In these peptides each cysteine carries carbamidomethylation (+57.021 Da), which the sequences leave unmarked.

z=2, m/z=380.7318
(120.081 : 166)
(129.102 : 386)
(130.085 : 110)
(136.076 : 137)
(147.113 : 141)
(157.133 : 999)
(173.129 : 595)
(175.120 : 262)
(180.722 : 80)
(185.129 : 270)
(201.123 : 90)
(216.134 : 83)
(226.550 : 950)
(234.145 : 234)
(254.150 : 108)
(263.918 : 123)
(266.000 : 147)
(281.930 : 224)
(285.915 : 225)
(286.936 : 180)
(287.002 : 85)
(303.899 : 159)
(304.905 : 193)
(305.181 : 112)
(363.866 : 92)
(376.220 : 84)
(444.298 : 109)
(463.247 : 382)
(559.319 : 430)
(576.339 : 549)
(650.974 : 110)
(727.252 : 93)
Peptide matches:
1) ALLSAASK - very high
Mods: none | Formula: C33H61N9O11 | Mass error: -0.0 ppm | Intensity explained: 51% | Bonds covered: 6 of 7 | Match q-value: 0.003 | Neutral mass: 759.449 Da
Labelled peaks:
129.102 y1-H2O
130.085 y1-NH3
147.113 y1
157.133 a2
173.129 int LS-CO
185.129 b2
201.123 int LS
216.134 y2-H2O
234.145 y2
305.181 y3
376.220 y4
463.247 y5
576.339 y6

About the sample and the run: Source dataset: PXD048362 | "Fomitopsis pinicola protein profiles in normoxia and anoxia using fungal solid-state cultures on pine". The sample material stems from Fomitopsis pinicola. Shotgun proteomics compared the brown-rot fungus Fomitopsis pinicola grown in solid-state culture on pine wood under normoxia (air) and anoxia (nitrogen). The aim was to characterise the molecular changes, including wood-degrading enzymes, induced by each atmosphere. Enzyme: trypsin. Acquisition instrument: Orbitrap Exploris 480.